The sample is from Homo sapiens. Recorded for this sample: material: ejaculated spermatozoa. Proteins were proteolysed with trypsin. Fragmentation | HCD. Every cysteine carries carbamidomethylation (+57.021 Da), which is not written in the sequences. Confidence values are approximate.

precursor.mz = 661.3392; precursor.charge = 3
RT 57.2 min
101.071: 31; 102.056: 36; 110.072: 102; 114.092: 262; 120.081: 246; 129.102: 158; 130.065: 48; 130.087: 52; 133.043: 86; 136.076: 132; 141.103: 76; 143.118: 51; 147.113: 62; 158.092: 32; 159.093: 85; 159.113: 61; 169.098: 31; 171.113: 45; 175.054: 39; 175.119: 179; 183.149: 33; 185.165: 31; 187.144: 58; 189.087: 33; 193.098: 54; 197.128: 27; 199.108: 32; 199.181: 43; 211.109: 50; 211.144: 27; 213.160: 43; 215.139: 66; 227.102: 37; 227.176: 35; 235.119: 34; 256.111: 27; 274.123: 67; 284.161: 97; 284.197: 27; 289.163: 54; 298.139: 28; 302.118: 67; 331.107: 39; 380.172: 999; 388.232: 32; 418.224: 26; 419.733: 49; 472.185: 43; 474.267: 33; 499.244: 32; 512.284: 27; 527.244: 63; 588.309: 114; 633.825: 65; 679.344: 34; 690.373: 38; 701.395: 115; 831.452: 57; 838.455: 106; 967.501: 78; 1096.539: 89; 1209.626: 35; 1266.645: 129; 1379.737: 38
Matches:
1) [Acetyl]-VCSTLLGLEEHLNALDR | 99%
Chemical formula: C84H140N24O29S
Calculated monoisotopic mass: 1980.9939 Da
Explained intensity: 36%
Cleavages seen: 11 of 16
From protein: Triokinase/FMN cyclase (TKFC, Q3LXA3)
Position in protein: 381-397
Species: Homo sapiens
Explained peaks: 102.056 imm. E, 110.072 imm. H, 114.092 a1+, 133.043 imm. C(cam), 158.092 y1-NH3+, 175.119 y1+, 274.123 a2+, 284.197 int LLG, 302.118 b2+, 419.733 y7++, 472.185 b4-H2O+, 474.267 y4+, 588.309 y5+, 633.825 y11++, 690.373 y12++, 701.395 y6+, 838.455 y7+, 967.501 y8+, 1096.539 y9+, 1209.626 y10+, 1266.645 y11+, 1379.737 y12+